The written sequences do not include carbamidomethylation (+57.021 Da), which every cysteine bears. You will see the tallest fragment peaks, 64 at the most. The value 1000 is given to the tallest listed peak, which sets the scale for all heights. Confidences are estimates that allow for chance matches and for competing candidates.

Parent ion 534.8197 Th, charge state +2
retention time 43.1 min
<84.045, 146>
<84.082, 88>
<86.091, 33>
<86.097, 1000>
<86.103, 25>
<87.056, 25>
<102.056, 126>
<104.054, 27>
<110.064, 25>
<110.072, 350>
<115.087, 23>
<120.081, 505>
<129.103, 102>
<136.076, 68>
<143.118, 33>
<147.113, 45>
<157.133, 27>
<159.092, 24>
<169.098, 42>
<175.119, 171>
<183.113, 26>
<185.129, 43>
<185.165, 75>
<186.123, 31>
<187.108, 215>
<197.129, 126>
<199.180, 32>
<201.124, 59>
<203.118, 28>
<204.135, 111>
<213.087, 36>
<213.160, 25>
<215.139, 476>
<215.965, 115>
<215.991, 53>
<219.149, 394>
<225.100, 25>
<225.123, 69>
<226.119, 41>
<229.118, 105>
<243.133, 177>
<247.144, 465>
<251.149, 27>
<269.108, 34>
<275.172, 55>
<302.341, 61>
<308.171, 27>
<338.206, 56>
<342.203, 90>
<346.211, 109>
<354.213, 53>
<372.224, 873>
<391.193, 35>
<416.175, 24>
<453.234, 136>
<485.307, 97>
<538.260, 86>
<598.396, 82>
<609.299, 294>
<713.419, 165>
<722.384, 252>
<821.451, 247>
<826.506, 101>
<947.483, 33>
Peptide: ELLDLIPAGK
How sure: 0.99
Chemical formula: C49H85N11O15; Monoisotopic mass: 1067.6227 Da; Bonds covered: 8 of 9; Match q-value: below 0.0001; Measured neutral mass: 1067.625 Da
Annotation:
* 86.097 = imm. L/I
* 372.224 = y4
* 215.139 = a2
* 187.108 = y2-NH3
* 243.133 = b2
* 713.419 = y7
* 84.045 = imm. E-H2O
* 453.234 = b4-H2O
* 102.056 = a1
* 204.135 = y2
* 229.118 = int. LD
* 129.103 = y1-H2O
* 826.506 = y8
* 485.307 = y5
* 342.203 = int. LLD
* 84.082 = imm. K-NH3
* 598.396 = y6
* 225.123 = b2-H2O
* 201.124 = int. LD-CO
* 338.206 = b3-H2O
* 275.172 = y3
* 354.213 = y4-H2O
* 147.113 = y1
* 169.098 = int. PA
* 226.119 = int. PAG
* 186.123 = y2-H2O
Apparently also in the isolation window: VFVIAFTDR (2+, m/z 534.30): y1 175.119, b2 247.144, b3 346.211, y3 391.193, y4 538.260, y5 609.299, y6 722.384, y7 821.451

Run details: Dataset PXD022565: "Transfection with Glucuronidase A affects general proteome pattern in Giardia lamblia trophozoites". The sample was obtained from Giardia duodenalis assemblage B. Sample conditions: strain: WBC6; material: trophozoites; genotype: wild type (untransfected); medium: modified TYI-S-33. Digestion enzyme: trypsin. The instrument in this experiment was Q Exactive HF; ions were fragmented by HCD.